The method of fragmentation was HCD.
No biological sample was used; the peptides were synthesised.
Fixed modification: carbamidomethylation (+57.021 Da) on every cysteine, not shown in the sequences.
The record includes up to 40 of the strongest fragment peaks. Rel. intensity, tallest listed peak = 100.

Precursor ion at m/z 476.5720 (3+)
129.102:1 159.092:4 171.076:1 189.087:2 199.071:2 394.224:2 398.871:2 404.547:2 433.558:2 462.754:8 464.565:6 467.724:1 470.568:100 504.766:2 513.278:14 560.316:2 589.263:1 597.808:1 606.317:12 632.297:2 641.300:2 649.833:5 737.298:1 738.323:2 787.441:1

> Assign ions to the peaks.
129.102 is y1-H2O, 159.092 is immonium W, 189.087 is a2, 199.071 is b2-H2O, 394.224 is y6++, 404.547 is y9+++, 433.558 is y10+++, 462.754 is y7++, 470.568 is p-H2O+++, 504.766 is y8-NH3++, 513.278 is y8++, 560.316 is y4, 597.808 is y9-NH3++, 606.317 is y9++, 632.297 is b10-H2O++, 641.300 is b10++, 649.833 is y10++, 737.298 is b6-H2O, 787.441 is y6

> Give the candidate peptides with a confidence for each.
ESWTHNIQREK
Estimated confidence: firm, 99%